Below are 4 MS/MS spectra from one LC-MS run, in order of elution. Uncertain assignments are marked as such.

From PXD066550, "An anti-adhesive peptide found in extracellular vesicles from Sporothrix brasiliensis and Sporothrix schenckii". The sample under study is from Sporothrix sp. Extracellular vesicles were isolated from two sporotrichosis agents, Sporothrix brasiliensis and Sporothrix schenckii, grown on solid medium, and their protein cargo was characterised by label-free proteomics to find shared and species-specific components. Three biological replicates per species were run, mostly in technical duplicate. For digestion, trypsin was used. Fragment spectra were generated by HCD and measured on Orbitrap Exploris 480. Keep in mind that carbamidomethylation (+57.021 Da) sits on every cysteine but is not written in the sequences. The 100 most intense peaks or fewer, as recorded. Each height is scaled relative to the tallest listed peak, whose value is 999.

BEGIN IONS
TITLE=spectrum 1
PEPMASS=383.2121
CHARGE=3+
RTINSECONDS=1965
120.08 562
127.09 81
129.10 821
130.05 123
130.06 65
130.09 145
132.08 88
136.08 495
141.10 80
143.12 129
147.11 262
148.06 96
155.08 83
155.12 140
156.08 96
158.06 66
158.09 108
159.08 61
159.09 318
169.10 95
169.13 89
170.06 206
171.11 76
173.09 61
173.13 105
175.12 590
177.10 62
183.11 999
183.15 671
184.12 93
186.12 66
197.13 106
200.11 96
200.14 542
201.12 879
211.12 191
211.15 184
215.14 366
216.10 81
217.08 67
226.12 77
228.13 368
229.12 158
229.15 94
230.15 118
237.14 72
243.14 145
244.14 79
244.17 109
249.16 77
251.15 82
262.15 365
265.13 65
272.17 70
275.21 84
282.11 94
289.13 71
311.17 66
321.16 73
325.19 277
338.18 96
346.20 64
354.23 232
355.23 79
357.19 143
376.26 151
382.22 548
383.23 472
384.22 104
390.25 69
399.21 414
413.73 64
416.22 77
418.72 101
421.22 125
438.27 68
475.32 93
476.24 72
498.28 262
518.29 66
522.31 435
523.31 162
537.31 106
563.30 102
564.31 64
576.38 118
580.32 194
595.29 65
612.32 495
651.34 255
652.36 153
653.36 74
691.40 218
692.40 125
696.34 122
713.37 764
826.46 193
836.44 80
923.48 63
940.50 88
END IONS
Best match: EVDLDTVTKK
Certainty: 0.90
Mass error: +1.1 ppm
Order taken from the database: E1-V2, D3-L4
Assigned peaks: 201.12 a2, 129.10 y1-H2O, 147.11 y1, 691.40 y6, 229.12 b2, 376.26 y3, 130.09 y1-NH3, 692.40 y6 isotope, 576.38 y5, 475.32 y4, 275.21 y2, 346.20 y6++

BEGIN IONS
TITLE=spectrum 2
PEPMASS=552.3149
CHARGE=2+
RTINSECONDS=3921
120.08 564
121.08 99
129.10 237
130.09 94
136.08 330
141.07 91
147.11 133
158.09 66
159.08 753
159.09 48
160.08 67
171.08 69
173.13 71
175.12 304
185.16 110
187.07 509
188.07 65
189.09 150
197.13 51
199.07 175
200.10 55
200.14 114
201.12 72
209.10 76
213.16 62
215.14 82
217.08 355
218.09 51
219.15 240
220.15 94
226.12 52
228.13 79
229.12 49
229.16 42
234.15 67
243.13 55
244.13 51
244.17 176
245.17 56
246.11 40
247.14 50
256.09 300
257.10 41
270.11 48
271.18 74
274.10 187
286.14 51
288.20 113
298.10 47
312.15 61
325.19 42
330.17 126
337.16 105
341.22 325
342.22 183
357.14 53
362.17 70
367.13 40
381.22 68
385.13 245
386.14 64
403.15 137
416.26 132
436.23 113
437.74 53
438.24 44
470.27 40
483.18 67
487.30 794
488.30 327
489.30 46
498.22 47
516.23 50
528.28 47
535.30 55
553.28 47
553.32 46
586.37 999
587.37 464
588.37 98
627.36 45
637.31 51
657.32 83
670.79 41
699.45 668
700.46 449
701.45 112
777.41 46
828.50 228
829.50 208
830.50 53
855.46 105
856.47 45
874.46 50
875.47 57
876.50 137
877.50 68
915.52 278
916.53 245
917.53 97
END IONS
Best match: VQSSILGFPR
Certainty: 0.90
Mass error: +1.6 ppm
Order taken from the database: V1-Q2, S3-P9
Assigned peaks: 120.08 imm(F), 175.12 y1, 876.50 y8, 200.14 a2, 121.08 imm(F) isotope, 228.13 b2, 877.50 y8 isotope, 158.09 y1-NH3

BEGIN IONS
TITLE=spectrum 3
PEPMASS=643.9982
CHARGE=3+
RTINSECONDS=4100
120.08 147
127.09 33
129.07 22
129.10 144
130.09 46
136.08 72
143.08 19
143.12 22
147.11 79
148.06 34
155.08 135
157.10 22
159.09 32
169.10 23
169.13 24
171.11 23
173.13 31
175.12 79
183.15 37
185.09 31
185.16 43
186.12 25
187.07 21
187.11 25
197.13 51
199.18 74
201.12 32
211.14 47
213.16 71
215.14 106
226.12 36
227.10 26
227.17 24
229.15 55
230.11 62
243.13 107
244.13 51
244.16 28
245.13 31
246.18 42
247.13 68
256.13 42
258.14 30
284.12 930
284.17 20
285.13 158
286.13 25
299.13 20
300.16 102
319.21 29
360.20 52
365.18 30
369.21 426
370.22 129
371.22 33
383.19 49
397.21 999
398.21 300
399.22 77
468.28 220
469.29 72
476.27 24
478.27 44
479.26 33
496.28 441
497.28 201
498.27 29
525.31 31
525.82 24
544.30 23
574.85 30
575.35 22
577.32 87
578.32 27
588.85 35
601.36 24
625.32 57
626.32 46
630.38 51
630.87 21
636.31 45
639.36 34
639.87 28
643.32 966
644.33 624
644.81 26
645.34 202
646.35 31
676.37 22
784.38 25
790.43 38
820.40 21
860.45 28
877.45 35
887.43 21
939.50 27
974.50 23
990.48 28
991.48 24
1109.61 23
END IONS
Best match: LLGM(ox)GDM(ox)AGLVEHVQSLK
Certainty: 0.60
Assigned peaks: 129.10 y1-H2O, 147.11 y1, 199.18 a2, 130.09 y1-NH3, 227.17 b2, 1109.61 y10

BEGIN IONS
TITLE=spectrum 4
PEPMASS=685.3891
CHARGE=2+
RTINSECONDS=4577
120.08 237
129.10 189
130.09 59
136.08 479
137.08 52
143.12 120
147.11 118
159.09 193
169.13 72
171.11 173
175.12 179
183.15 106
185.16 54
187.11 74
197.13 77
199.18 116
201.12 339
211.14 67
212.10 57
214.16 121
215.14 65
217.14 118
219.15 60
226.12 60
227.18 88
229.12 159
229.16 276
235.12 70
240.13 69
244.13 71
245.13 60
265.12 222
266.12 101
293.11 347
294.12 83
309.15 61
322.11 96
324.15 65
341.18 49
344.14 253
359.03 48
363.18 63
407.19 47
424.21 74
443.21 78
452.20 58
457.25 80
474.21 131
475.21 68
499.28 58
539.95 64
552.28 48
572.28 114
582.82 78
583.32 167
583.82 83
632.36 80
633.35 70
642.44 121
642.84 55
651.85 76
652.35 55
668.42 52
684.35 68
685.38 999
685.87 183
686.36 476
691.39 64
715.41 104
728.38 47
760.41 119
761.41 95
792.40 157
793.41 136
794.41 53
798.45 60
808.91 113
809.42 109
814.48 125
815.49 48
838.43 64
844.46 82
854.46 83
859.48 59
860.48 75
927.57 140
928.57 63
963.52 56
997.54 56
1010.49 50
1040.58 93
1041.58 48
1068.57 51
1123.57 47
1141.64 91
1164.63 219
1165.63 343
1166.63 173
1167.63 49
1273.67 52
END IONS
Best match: DIDVLVNNAGLVK
Certainty: 0.99
Mass error: +1.7 ppm
Order taken from the database: D1-I2, N7-V12
Assigned peaks: 201.12 a2, 229.16 y2-NH3, 344.14 b3, 129.10 y1-H2O, 229.12 b2, 927.57 y9, 814.48 y8, 147.11 y1, 715.41 y7, 1141.64 y11, 443.21 b4, 928.57 y9 isotope, 130.09 y1-NH3, 815.49 y8 isotope